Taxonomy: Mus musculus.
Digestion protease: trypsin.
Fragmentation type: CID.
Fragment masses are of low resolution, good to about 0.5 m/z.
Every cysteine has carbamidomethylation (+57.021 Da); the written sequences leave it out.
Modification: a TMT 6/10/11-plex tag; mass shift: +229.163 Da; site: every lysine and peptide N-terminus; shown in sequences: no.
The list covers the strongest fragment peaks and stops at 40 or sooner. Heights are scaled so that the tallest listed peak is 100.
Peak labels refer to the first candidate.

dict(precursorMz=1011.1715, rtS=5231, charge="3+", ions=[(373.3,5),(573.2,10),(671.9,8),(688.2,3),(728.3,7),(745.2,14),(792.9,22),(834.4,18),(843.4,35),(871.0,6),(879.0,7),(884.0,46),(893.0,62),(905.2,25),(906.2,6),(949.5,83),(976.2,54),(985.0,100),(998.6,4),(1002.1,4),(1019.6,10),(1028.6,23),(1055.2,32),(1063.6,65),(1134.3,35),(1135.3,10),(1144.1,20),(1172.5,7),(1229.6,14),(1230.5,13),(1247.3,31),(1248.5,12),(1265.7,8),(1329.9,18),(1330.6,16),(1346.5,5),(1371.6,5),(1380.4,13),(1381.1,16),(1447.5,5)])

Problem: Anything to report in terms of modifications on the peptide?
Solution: None.

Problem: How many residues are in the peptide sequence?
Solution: Number of residues: 26.

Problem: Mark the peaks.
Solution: y7^2 = 373.3, y5 = 573.2, b10^2 = 671.9, y6 = 688.2, b11^2 = 728.3, y7 = 745.2, b12^2 = 792.9, b13-H2O^2 = 834.4, b13^2 = 843.4, b14-H2O^2 = 884.0, b14^2 = 893.0, y8 = 905.2, y8 M+1 = 906.2, b15^2 = 949.5, y9 = 976.2, b16^2 = 985.0, b17-H2O^2 = 1019.6, b17^2 = 1028.6, b18-H2O^2 = 1055.2, b18^2 = 1063.6, y11 = 1134.3, y11 M+1 = 1135.3, b19^2 = 1144.1, b20^2 = 1172.5, y12 = 1247.3, y12 M+1 = 1248.5, b22^2 = 1265.7, b23^2 = 1329.9, y13 = 1346.5, b24-H2O^2 = 1371.6, b24^2 = 1381.1, y14 = 1447.5

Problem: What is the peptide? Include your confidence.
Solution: {"SRPCSLPVSELETVIASACGDAETPR": "99%"}

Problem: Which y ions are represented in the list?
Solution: y5, y6, y7, y8, y9, y11, y12, y13 and y14.